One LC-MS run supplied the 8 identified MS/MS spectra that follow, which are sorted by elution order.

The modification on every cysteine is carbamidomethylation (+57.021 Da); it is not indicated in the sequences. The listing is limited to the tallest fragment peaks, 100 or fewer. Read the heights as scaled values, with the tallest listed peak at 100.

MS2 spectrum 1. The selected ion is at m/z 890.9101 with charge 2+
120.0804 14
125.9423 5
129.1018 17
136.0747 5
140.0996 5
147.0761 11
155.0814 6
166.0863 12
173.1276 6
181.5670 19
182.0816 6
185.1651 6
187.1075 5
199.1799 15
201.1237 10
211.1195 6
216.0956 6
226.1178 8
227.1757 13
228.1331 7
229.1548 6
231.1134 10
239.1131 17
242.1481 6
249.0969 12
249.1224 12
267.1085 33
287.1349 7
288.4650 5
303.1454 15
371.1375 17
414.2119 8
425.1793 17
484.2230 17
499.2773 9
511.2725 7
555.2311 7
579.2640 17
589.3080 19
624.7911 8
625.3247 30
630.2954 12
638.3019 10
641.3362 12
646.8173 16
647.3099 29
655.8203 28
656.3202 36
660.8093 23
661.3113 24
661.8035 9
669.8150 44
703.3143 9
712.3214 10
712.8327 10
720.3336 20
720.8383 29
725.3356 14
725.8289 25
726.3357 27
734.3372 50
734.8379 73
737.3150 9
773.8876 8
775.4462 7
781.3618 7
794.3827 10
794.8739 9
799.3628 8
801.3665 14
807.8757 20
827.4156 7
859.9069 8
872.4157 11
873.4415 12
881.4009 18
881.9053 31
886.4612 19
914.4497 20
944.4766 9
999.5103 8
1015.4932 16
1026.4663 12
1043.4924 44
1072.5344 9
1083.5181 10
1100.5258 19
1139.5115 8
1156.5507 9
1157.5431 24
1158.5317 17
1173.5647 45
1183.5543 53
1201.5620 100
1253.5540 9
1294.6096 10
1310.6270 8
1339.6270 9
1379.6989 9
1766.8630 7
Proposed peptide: QERINCLEGTHEFF picked at isotope +1 (prob. 99%)
Formula: C77H114N22O25S; Monoisotopic mass: 1778.8046 Da; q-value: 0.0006
Marked peaks: y1 +F at 166.0863 | y4 +HEF at 579.2640 | b3 +QER at 414.2119 | b5 +IN at 641.3362 | b6 +C at 801.3665 | b7 +L at 914.4497 | b8 +E at 1043.4924 | b9 +G at 1100.5258 | b10 +T at 1201.5620 | b11++ +H at 669.8150 | b12++ +E at 734.3372 | b13++ +F at 807.8757 | b8-NH3 at 1026.4663 | b10-H2O at 1183.5543 | b11-H2O++ at 660.8093 | b12-H2O++ at 725.3356 | b12-NH3++ at 725.8289 | b13-NH3++ at 799.3628 | a7 at 886.4612 | a8 at 1015.4932 | a10 at 1173.5647 | precursor-H2O++ at 881.4009 | precursor-NH3++ at 881.9053 | EGTH internal at 425.1793 | imm(F) at 120.0804 | b11-H2O++ 13C at 661.3113 | b12-NH3++ 13C at 726.3357 | b12++ 13C at 734.8379

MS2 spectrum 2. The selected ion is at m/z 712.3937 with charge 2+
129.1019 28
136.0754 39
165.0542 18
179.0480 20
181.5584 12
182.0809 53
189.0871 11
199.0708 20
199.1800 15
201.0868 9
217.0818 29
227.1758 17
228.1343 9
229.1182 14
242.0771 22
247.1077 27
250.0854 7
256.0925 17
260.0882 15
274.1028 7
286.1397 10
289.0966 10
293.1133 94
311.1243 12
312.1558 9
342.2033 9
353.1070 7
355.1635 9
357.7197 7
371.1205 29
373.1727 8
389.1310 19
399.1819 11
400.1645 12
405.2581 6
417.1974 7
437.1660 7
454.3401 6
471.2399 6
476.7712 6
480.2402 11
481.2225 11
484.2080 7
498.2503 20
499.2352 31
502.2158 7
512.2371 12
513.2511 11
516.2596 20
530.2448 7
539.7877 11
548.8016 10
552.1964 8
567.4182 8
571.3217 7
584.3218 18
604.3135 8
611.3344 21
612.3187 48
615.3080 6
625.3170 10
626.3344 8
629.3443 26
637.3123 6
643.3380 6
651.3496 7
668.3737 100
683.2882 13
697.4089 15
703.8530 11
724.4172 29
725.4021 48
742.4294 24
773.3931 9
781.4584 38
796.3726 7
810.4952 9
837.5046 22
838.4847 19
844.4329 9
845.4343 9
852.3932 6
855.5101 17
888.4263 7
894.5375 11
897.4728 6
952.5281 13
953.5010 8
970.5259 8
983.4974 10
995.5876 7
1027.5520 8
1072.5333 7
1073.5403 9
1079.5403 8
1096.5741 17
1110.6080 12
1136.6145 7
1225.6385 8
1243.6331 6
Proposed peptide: EALDTILPPTRPT (prob. 90%)
Formula: C63H106N16O21; Monoisotopic mass: 1422.7718 Da; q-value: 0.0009
Marked peaks: y5 at 571.3217 | y6 +P at 668.3737 | y7 +L at 781.4584 | y8 +I at 894.5375 | y9 +T at 995.5876 | y10 +D at 1110.6080 | b2 +EA at 201.0868 | b5 +LDT at 530.2448 | b6 +I at 643.3380 | y6-NH3 at 651.3496 | b5-H2O at 512.2371 | b6-H2O at 625.3170

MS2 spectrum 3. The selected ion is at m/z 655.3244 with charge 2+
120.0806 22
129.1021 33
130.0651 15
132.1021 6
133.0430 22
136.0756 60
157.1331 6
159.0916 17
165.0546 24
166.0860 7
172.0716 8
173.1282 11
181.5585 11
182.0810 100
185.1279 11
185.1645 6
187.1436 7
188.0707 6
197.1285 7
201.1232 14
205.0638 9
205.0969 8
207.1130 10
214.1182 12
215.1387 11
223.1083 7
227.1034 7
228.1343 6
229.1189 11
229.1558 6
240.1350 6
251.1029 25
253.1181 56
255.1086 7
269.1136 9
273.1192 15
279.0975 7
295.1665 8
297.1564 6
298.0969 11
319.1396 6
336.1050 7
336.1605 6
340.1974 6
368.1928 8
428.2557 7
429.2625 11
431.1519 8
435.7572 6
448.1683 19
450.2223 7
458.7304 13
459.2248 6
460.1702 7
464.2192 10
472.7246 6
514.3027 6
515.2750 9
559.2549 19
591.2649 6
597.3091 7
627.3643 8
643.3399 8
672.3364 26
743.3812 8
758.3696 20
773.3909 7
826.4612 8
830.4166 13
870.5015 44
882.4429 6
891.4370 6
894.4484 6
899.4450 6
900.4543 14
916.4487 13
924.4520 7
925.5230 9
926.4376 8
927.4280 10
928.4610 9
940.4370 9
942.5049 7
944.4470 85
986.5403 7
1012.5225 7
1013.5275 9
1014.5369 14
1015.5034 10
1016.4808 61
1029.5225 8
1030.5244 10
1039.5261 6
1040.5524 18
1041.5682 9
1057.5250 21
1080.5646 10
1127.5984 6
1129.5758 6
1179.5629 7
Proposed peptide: GNTLKEDWIAY (prob. 99%)
Formula: C60H88N14O19; Monoisotopic mass: 1308.6350 Da; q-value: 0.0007
Marked peaks: y1 +Y at 182.0810 | y2 +A at 253.1181 | y7 at 924.4520 | b2 +GN at 172.0716 | b3 +T at 273.1192 | b5 +LK at 514.3027 | b6 +E at 643.3399 | b7 +D at 758.3696 | b8 +W at 944.4470 | b8++ at 472.7246 | b9 +I at 1057.5250 | b3-H2O at 255.1086 | b4-H2O at 368.1928 | b8-H2O at 926.4376 | b8-NH3 at 927.4280 | b9-H2O at 1039.5261 | a8 at 916.4487 | KEDW internal at 559.2549 | imm(Y) at 136.0756 | imm(W) at 159.0916

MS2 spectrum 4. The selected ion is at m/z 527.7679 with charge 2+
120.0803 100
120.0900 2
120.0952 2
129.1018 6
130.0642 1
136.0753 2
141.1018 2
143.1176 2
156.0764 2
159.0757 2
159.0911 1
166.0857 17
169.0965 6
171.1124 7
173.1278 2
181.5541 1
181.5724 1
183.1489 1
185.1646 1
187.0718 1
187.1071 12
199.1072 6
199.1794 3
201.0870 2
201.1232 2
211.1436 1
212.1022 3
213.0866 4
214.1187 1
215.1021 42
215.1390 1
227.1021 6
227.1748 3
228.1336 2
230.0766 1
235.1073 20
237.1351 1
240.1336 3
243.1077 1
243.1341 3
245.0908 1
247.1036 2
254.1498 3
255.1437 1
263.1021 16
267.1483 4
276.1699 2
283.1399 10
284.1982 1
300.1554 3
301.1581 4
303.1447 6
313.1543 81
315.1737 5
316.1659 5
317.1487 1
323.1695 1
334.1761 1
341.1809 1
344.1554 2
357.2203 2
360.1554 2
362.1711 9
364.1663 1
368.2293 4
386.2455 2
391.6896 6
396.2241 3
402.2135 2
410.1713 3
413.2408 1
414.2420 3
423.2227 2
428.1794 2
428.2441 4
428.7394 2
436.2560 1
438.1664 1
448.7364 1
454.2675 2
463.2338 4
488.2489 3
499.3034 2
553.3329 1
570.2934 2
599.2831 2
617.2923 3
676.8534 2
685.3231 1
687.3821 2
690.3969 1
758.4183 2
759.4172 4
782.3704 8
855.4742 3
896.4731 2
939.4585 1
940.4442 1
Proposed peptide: ASIPDFKEF picked at isotope +1 (prob. 95%)
Formula: C50H72N10O15; Monoisotopic mass: 1052.5179 Da; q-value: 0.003
Marked peaks: y1 +F at 166.0857 | y3 +KE at 423.2227 | y4 +F at 570.2934 | y5 +D at 685.3231 | y6 +P at 782.3704 | y6++ at 391.6896 | b2 +AS at 159.0757 | b3-H2O at 254.1498 | PDF internal at 360.1554 | PDFK internal at 488.2489 | PDFKE internal at 617.2923 | imm(F) at 120.0803

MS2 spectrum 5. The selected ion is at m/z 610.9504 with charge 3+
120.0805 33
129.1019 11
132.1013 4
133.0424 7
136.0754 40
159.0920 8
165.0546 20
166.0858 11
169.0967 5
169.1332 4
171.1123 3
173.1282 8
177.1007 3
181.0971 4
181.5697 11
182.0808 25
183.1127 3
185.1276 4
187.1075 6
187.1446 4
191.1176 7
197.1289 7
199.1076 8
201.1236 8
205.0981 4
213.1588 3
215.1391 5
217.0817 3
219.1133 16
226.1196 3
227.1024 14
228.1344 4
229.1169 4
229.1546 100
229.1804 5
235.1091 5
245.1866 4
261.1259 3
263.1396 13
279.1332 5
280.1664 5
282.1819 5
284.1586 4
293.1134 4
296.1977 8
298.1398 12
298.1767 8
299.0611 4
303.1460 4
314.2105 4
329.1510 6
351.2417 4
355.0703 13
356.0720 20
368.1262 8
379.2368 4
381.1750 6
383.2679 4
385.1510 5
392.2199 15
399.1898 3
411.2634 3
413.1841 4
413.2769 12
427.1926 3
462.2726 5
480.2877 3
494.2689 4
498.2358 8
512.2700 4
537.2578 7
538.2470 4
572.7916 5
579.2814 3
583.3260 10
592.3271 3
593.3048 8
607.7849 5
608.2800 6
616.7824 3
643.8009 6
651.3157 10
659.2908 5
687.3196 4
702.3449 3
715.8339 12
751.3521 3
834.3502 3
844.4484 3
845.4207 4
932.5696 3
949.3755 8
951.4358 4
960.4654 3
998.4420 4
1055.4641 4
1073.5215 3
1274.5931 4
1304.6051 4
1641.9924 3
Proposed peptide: IDIDIHHGDGVEEAFY picked at isotope +1 (prob. 90%)
Formula: C82H116N20O28; Monoisotopic mass: 1828.8268 Da; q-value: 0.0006
Marked peaks: y1 +Y at 182.0808 | y2 +F at 329.1510 | y12++ at 687.3196 | b2 +ID at 229.1169 | b10 at 1073.5215 | b10++ at 537.2578 | b12++ +VE at 651.3157 | b13++ +E at 715.8339 | b14++ +A at 751.3521 | a2 at 201.1236 | a3 at 314.2105 | imm(F) at 120.0805 | imm(Y) at 136.0754

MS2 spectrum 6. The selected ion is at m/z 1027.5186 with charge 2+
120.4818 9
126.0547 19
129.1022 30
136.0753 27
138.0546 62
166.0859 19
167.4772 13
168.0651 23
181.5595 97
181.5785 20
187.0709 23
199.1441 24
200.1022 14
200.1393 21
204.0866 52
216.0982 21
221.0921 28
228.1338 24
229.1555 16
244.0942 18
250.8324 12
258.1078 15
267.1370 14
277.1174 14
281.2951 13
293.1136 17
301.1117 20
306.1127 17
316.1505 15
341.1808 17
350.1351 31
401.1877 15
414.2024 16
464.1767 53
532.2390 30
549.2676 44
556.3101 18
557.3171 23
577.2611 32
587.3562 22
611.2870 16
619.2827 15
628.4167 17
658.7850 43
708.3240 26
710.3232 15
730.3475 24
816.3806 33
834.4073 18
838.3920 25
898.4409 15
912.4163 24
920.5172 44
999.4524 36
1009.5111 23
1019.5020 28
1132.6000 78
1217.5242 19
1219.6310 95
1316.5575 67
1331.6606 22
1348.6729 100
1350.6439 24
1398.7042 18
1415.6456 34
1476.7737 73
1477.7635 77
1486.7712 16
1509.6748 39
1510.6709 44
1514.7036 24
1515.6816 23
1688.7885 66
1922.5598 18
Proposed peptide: YGENIKESPDYERIINL picked at isotope +1 (prob. 99%)
Formula: C91H141N23O31; Monoisotopic mass: 2052.0164 Da; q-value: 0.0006
Marked peaks: y5 at 628.4167 | y7 +YE at 920.5172 | y9 +PD at 1132.6000 | y10 +S at 1219.6310 | y11 +E at 1348.6729 | y12 +K at 1476.7737 | b2 +YG at 221.0921 | b3 +E at 350.1351 | b4 +N at 464.1767 | b5 +I at 577.2611 | b7 +KE at 834.4073 | y2-H2O at 228.1338 | a5 at 549.2676 | GEN internal at 301.1117 | imm(Y) at 136.0753

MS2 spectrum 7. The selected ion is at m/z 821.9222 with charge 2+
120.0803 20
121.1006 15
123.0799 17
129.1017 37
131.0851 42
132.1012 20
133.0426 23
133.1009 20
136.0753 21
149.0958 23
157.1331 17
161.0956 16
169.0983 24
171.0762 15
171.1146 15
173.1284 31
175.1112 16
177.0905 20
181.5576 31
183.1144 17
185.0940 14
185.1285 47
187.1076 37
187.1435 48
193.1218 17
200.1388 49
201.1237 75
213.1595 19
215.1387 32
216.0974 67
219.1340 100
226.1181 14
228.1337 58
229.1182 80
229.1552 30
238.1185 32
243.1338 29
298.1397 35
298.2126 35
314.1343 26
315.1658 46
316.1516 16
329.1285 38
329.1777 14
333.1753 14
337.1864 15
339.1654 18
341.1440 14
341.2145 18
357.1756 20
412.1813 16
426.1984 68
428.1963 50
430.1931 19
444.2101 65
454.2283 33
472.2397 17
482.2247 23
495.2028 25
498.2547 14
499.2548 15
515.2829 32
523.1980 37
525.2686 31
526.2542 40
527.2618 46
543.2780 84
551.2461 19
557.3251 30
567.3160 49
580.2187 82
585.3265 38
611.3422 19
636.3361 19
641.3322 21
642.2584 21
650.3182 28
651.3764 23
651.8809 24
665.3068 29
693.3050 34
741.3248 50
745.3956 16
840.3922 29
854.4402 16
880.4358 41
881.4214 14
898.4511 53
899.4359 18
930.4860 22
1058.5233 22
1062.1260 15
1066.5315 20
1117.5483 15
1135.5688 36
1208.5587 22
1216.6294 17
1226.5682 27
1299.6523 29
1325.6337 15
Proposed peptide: ALLEGTPDTPACVVSL (prob. 99%)
Formula: C71H119N17O25S; Monoisotopic mass: 1641.8284 Da; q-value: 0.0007
Marked peaks: y1 +L at 132.1012 | y2 +S at 219.1340 | y7 at 745.3956 | y10 +PDT at 1058.5233 | b2 +AL at 185.1285 | b3 +L at 298.2126 | b6 +EGT at 585.3265 | b9 +PDT at 898.4511 | b11 +PA at 1066.5315 | b12 +C at 1226.5682 | b13 +V at 1325.6337 | y2-H2O at 201.1237 | b6-H2O at 567.3160 | b9-H2O at 880.4358 | b12-H2O at 1208.5587 | a2 at 157.1331 | imm(C(cam)) at 133.0426

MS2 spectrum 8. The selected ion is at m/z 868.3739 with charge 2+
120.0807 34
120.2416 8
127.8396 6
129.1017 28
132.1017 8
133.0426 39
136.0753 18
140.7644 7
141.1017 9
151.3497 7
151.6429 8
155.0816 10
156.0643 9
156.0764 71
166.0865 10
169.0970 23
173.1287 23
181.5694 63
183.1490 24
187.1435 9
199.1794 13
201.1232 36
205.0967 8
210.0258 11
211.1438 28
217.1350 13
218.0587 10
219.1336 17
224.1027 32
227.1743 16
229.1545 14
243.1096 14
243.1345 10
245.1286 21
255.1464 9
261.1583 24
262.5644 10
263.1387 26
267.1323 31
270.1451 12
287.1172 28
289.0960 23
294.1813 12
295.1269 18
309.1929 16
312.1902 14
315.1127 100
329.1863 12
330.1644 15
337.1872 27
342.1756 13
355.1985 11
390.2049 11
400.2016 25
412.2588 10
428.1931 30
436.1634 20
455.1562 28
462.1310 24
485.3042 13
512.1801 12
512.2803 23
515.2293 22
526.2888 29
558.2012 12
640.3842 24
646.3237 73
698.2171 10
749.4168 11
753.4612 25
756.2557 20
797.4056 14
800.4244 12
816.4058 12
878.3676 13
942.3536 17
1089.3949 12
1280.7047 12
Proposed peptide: CQFM[Oxidation]DMLFPGCISL picked at isotope +1 (prob. 85%); else CQFMDM[Oxidation]LFPGCISL picked at isotope +1 (prob. 15%)
The site of the modification is ambiguous.
Formula: C75H115N17O22S4; Monoisotopic mass: 1733.7285 Da; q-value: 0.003
Marked peaks (best match): y1 +L at 132.1017 | y2 +S at 219.1336 | y6 at 646.3237 | b2 +CQ at 289.0960 | b3 +F at 436.1634 | b7 at 942.3536 | y2-H2O at 201.1232 | a1 at 133.0426 | imm(F) at 120.0807

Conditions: In terms of species, the sample is from Homo sapiens. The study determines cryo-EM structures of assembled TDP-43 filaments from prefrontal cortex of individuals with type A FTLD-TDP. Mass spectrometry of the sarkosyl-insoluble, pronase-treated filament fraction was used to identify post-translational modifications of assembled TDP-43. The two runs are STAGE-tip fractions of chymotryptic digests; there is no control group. Peptides were produced with chymotrypsin as the protease. Note that the data were acquired on Orbitrap Eclipse with HCD fragmentation.